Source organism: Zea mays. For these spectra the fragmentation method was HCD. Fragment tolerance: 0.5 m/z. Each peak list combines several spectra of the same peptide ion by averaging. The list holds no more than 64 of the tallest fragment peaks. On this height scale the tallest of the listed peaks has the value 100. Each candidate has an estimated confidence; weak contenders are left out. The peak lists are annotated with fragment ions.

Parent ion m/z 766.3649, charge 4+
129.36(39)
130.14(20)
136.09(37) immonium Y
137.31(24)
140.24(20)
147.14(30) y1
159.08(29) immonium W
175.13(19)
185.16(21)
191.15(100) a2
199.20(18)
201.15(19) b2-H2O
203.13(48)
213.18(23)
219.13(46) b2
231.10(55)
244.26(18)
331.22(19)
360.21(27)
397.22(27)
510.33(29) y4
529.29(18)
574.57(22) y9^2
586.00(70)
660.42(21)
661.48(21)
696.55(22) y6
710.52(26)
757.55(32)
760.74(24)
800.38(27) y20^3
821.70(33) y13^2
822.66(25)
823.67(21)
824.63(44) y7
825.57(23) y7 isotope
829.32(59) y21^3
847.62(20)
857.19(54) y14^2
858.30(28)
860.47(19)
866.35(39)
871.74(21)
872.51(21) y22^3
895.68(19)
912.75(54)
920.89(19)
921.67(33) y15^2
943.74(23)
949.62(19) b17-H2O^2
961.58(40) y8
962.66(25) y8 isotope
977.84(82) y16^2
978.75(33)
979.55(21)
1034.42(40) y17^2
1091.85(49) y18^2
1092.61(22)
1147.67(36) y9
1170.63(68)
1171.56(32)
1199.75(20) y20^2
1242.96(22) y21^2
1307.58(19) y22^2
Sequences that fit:
* AFTEESSQDLLQ[+0.9840]AHDELWHQSVSYLK	60%
* AFTEESSQ[+0.9840]DLLQAHDELWHQSVSYLK	35%
Positional isomers that this scan does not fully resolve.